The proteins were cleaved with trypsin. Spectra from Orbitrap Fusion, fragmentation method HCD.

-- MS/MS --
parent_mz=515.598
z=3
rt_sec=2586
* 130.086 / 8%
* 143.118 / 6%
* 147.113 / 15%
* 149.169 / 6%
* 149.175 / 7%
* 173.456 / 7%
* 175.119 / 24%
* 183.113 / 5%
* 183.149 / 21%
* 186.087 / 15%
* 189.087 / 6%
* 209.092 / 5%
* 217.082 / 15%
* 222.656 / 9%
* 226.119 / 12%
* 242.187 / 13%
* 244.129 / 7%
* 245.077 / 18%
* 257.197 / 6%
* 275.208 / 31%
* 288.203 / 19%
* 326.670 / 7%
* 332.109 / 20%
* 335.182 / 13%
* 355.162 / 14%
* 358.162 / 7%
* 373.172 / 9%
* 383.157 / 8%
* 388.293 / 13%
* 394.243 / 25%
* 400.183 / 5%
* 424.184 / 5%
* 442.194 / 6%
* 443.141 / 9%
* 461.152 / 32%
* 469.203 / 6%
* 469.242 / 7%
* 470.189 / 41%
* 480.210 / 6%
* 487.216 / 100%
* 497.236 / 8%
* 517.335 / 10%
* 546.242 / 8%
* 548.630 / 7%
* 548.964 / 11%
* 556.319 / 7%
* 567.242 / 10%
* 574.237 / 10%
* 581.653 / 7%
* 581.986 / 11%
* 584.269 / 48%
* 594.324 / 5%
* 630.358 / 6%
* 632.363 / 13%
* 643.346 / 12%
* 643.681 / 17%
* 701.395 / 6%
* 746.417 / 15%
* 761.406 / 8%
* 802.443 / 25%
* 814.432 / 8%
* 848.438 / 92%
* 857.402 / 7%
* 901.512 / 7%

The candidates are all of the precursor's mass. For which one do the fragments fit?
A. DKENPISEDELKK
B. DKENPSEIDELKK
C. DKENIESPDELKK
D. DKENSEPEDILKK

Choose A, DKENPISEDELKK. How many b and y ions match? 11 for A, 9 for B, 8 for C and 7 for D.

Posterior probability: 0.99
Peak labels: 487.216 is b4; 848.438 is y7; 584.269 is b5; 470.189 is b4-NH3; 461.152 is SEDE internal; 275.208 is y2; 332.109 is SED internal; 245.077 is ED internal; 147.113 is y1; 217.082 is SE internal; 355.162 is b3-H2O; 242.187 is LK internal; 632.363 is y5; 388.293 is y3; 226.119 is b2-H2O; 567.242 is b5-NH3; 517.335 is y4; 373.172 is b3; 130.086 is y1-NH3; 761.406 is y6; 358.162 is DEL internal; 244.129 is b2; 469.242 is KENP internal; 189.087 is SE-CO internal; 257.197 is y2-H2O; 469.203 is b4-H2O